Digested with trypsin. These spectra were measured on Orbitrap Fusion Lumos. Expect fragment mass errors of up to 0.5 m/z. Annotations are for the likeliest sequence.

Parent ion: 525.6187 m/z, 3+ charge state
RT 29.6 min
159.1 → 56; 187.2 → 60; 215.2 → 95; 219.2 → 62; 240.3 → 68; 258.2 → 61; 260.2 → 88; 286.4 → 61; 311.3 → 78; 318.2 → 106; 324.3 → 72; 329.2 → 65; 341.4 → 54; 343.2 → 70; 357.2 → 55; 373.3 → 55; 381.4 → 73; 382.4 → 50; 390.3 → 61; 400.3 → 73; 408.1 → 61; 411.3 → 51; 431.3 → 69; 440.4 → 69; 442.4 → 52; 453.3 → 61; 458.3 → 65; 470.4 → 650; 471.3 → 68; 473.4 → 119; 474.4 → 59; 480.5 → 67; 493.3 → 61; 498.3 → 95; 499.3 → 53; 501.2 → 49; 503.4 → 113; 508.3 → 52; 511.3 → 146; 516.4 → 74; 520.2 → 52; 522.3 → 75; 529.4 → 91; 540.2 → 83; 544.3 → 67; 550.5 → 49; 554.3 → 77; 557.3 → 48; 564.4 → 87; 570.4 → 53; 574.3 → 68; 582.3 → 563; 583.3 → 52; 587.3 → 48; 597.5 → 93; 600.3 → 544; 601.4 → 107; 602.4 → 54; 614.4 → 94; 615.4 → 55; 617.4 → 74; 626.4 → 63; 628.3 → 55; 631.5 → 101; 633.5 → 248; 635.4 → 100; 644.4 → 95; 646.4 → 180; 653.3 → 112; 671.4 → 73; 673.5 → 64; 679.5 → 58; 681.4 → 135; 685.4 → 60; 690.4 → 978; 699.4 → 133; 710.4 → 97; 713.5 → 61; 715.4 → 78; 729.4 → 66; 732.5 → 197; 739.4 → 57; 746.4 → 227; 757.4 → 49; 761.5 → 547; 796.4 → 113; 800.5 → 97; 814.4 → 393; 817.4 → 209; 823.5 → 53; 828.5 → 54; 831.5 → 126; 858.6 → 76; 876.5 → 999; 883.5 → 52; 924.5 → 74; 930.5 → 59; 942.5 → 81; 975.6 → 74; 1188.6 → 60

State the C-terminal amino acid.
Lysine [K].

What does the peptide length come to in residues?
15 residues long.

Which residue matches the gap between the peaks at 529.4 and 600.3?
They sit 70.9 apart, and that matches alanine (A) (residue mass 71.0).

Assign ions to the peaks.
b2: 258.2
y2: 260.2
b3: 329.2
y3: 373.3
y7++: 381.4
b4: 458.3
y4: 470.4
y4 isotope: 471.3
b5-H2O: 511.3
b5: 529.4
b6-H2O: 582.3
b6-H2O isotope: 583.3
b6: 600.3
b6 isotope: 601.4
y5: 633.5
b7-H2O: 681.4
y6: 690.4
b7: 699.4
y7: 761.5
b8: 814.4
y8: 876.5
b10-H2O: 924.5
b10: 942.5
y9: 975.6

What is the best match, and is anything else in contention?
#1 EKAEAAVDAGYPILK 99%

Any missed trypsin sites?
Yes, 1; the enzyme did not cut after K2.

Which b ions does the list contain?
b2, b3, b4, b5, b6, b7, b8 and b10.

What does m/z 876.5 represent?
m/z 876.5, ion y8, the last 8 residues (DAGYPILK), charge 1+.

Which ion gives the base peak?
The peak at m/z 876.5 belongs to y8, i.e. the last 8 residues (DAGYPILK), charge 1+.